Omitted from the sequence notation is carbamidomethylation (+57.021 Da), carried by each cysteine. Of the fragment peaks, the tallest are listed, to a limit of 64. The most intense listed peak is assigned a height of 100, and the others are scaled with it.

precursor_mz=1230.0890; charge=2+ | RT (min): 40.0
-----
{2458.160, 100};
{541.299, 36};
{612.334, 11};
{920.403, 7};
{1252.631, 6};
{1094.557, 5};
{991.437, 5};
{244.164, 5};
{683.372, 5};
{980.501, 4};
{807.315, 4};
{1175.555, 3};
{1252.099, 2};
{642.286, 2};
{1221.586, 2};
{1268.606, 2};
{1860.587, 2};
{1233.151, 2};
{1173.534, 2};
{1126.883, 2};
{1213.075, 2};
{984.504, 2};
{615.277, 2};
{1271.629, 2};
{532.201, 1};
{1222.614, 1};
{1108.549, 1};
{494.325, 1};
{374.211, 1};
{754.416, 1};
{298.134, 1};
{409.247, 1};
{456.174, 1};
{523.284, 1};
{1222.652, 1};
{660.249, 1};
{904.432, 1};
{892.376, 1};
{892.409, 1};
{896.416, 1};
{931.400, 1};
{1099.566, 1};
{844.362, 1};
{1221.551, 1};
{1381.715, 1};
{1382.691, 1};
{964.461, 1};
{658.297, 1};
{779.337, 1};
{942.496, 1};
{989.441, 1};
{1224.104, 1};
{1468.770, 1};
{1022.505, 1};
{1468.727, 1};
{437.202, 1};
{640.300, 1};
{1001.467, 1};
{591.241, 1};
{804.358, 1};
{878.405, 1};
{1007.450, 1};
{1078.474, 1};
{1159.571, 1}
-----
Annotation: y5 541.299, y6 612.334, b9 920.403, y11 1094.557, b10 991.437, y2 244.164, y7 683.372, y10 980.501, b8 807.315, prec-NH3++ 1221.586, y13 1268.606, b12-H2O 1173.534, y20-H2O++ 984.504, y8 754.416, b5-H2O 456.174, y5-H2O 523.284, a9 892.409, y14 1381.715, y15 1468.727, b11 1078.474
Interpretation: TDAQ[+0.9840]GFDALASLSSNPEAAAPAEPK - 85%
Modified residues: deamidation on Q4; Calculated mass: 2458.1500 Da; Precursor error: +5.5 ppm; Matched intensity: 38%; Backbone bonds with an ion: 12 of 24; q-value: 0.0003; Protein: Small ribosomal subunit protein uS9 (rpsI, B8H554); Position in protein: 2-26; Precursor neutral mass: 2458.163 Da; Stretches of unproven order: T1-A8, P16-E17, P21-E23, P24-K25

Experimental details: This sample is of Caulobacter vibrioides NA1000 origin. Enzyme used for proteolysis: trypsin. The instrument used was timsTOF Pro.